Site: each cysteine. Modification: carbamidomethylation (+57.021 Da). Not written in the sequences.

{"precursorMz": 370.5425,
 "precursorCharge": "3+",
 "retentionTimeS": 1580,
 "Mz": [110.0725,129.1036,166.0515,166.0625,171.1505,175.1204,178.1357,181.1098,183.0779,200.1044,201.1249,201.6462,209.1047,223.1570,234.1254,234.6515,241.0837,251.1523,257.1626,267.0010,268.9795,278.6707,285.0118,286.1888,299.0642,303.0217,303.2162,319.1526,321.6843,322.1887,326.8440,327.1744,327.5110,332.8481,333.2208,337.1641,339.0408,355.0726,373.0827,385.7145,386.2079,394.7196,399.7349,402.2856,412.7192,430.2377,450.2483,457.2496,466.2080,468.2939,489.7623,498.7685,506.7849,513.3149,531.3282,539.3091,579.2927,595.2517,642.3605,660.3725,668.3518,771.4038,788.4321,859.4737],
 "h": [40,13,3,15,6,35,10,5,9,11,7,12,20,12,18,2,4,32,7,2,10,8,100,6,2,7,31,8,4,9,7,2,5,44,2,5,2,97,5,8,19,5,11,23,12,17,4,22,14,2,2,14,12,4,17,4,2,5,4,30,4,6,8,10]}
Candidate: LHAQEEVKR - 99%
PTMs: none
Molecular formula: C47H80N16O15
Calculated monoisotopic mass: 1108.5989 Da
Precursor mass error: +6.1 ppm
Share of listed intensity explained: 53%
Bonds covered: 8 of 8
Protein: 26S proteasome regulatory subunit 6B (PSMC4, P43686)
Residues: 73-81
Species: Homo sapiens
Precursor neutral mass: 1108.606 Da
Marked peaks:
mz,ion
332.8481,y8+++
110.0725,Imm-H
175.1204,y1
251.1523,b2
303.2162,y2
660.3725,y5
402.2856,y3
209.1047,HA internal
386.2079,y6-NH3++
531.3282,y4
430.2377,y7++
466.2080,HAQE internal
498.7685,y8++
223.1570,a2
201.6462,y3++
200.1044,AQ internal
859.4737,y7
322.1887,b3
788.4321,y6
385.7145,y6-H2O++
257.1626,y4-H2O++
286.1888,y2-NH3
771.4038,y6-NH3
337.1641,HAQ internal
394.7196,y6++
181.1098,HA-CO internal
513.3149,y4-H2O
321.6843,y5-H2O++
450.2483,b4
642.3605,y5-H2O
489.7623,y8-H2O++
579.2927,b5

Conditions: The sample was obtained from Homo sapiens. Fragmentation was done with HCD.